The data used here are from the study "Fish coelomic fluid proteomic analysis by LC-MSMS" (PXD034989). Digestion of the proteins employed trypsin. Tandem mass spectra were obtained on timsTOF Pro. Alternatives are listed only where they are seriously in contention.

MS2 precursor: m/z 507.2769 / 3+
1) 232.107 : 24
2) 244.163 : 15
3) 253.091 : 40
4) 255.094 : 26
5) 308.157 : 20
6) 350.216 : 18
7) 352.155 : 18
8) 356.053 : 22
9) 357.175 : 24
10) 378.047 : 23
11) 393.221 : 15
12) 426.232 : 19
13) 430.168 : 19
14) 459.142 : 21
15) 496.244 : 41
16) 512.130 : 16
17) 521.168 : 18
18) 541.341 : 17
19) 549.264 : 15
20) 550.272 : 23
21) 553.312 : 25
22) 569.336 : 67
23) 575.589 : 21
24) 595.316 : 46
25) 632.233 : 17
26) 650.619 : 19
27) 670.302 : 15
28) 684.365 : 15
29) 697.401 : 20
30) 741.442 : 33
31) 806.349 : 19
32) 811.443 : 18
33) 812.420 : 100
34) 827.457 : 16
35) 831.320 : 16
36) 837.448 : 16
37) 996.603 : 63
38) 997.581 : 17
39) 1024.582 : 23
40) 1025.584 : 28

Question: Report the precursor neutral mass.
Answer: Neutral mass: 1518.809 Da; formula: (m/z − 1.00728) × 3.

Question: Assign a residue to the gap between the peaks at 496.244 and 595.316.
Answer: A residue mass of 99.068, that of valine (V), matches the observed gap of 99.072.

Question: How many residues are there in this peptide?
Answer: A total of 13 residues.

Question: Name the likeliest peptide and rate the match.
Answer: GRELLQDLVHDPK - confident, 99%

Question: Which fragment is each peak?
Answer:
244.163,y2
350.216,int. LVH
357.175,int. LQD
393.221,y10³⁺
496.244,y4
541.341,a5
569.336,b5
595.316,y5
697.401,b6
812.420,b7
1024.582,b9
1025.584,b9+i